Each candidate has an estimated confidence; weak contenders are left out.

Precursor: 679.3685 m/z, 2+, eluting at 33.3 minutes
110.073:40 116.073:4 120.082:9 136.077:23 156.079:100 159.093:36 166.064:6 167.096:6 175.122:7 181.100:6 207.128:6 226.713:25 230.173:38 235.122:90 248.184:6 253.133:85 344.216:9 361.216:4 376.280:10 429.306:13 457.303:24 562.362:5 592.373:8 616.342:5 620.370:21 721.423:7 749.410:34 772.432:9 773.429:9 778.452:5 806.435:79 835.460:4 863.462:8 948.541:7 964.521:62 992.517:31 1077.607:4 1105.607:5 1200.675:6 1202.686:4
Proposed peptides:
1. [TMT6plex]-GGLYEGWLPH, confident, 99%
Chemical formula: C62[13C]4H93N14[15N]O16 | Explained intensity: 83% | Bonds covered: 8 of 9 | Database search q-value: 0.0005 | Observed mass: 1356.722 Da | Order taken from the database: G1-G2
Labelled peaks:
y1+: 156.079
y2-H2O+: 235.122
y2+: 253.133
b6+: 806.435
a7+: 964.521
Imm-H: 110.073
cleaved tag: 230.173
Imm-W: 159.093
b5+: 749.410
b7+: 992.517
b3+: 457.303
Imm-Y: 136.077
b4+: 620.370
a3+: 429.306
b2+: 344.216
a4+: 592.373
a5+: 721.423
b8+: 1105.607
a8+: 1077.607

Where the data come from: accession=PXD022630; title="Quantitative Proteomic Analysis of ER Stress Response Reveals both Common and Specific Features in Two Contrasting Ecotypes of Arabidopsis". Sample from Arabidopsis thaliana. Recorded for this sample: material: whole seedlings. Digestion enzyme: trypsin. How were the spectra acquired? On Q Exactive, using HCD.